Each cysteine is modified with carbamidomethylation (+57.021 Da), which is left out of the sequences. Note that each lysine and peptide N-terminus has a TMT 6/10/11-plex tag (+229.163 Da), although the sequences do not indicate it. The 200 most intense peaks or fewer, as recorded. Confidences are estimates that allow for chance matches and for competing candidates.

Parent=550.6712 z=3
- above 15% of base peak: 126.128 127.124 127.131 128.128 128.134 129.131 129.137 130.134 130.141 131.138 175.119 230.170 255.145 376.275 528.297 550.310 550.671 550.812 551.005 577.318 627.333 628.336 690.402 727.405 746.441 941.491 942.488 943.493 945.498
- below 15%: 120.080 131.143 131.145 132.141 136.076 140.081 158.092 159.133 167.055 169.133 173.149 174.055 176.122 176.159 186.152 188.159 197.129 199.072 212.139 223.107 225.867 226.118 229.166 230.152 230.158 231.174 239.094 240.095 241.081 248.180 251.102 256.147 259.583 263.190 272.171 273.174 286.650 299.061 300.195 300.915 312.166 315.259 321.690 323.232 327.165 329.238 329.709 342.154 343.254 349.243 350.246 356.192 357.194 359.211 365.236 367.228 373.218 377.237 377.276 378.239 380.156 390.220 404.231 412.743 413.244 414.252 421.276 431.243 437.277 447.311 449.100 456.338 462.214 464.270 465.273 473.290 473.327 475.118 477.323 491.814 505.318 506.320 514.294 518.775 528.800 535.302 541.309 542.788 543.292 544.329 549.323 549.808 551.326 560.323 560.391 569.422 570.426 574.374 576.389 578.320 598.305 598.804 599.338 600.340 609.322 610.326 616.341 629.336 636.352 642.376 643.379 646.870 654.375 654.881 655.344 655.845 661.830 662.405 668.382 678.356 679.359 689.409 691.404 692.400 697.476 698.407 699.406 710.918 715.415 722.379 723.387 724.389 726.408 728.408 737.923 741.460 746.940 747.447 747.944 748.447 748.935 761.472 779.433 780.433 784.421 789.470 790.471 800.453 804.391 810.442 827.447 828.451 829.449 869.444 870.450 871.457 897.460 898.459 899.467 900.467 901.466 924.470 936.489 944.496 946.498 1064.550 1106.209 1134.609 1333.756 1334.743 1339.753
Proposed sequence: ILIQERYEK - 99%
Chemical formula: C70[13C]8H130N16[15N]2O20
Monoisotopic mass: 1648.9918 Da
Error: -0.0 ppm
Matched intensity: 41%
Backbone bonds with an ion: 8 of 8
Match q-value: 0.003
Observed mass: 1648.992 Da
Peak labels: y1 376.275; y2 505.318; y3 668.382; y4^2 412.743; y8^2 654.375; b1 343.254; b2 456.338; b3 569.422; b4 697.476; b6^2 491.814; y4-NH3^2 404.231; y5-NH3 936.489; y6-NH3 1064.550; a1 315.259; parent^3 550.671; imm Y 136.076; intact tag 230.170; tag reporter 126.128; tag reporter 127.124; tag reporter 127.131; tag reporter 128.128; tag reporter 128.134; tag reporter 129.131; tag reporter 129.137; tag reporter 130.134; tag reporter 130.141; tag reporter 131.138; tag reporter 131.143; tag reporter 131.145; tag reporter M+1 132.141; intact tag M+1 231.174; y1 M+1 377.276; y4^2 M+1 413.244; y2 M+1 506.320; parent^3 M+1 551.005; b3 M+1 570.426; y8^2 M+1 654.881
Further peaks fit a co-eluting peptide: FSYVTPR, charge 2, m/z 549.81; its peaks: y1 175.119; y2 272.171; y3 373.218; b2 464.270; b3 627.333; y6 722.379; b5 827.447

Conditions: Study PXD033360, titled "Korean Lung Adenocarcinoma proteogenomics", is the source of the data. Organism(s): Homo sapiens. Recorded for this sample: material: lung tissue; clinical group: never-smoker lung adenocarcinoma without EGFR or ALK alteration; extract: tryptic peptides, high-pH reversed-phase fraction, global proteome; fraction: 15. The proteins underwent trypsin digestion. Fragmentation was carried out by HCD, with Q Exactive as the instrument.